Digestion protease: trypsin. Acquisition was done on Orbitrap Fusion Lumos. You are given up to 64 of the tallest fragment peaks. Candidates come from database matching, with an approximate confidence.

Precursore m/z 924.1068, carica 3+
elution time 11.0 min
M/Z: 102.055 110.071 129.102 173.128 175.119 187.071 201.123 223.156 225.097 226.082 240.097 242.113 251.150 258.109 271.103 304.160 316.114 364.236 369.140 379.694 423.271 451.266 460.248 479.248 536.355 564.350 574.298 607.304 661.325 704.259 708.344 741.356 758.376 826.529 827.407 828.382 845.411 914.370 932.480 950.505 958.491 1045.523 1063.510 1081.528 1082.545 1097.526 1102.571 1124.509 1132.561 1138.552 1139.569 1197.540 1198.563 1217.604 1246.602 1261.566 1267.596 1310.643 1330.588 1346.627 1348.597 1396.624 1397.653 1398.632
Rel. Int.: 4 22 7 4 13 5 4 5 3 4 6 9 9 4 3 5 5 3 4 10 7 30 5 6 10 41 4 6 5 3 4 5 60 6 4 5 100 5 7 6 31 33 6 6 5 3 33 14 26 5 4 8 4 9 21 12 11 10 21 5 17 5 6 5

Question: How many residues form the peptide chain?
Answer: A total of 26 residues.

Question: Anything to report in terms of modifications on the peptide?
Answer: Nope.

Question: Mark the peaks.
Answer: imm. E 102.055, imm. H 110.071, a2 173.128, y1 175.119, int. GE 187.071, b2 201.123, int. LH-CO 223.156, int. EQ-H2O 240.097, int. LH 251.150, int. EQ 258.109, y2 304.160, int. GEE 316.114, int. LLH 364.236, y7++ 379.694, a4 423.271, b4 451.266, y4 460.248, a5 536.355, b5 564.350, y5 574.298, y6 661.325, y7-NH3 741.356, y7 758.376, y8-H2O 827.407, y8-NH3 828.382, y8 845.411, b9-H2O 932.480, b9 950.505, y9 958.491, y10 1045.523, b10-H2O 1063.510, b10 1081.528, y11 1132.561, b11 1138.552, y12 1246.602, b12 1267.596, b13 1396.624

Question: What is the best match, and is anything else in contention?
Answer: SLLHLPDSSMGEEQNSSISPSNGVER
Certainty: near certain

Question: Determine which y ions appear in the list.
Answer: y1, y2, y4, y5, y6, y7, y8, y9, y10, y11 and y12.

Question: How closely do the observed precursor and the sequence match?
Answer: The theoretical value, m/z 924.1031, yields a relative error of +4.0 ppm.

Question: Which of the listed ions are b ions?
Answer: b2, b4, b5, b9, b10, b11, b12 and b13.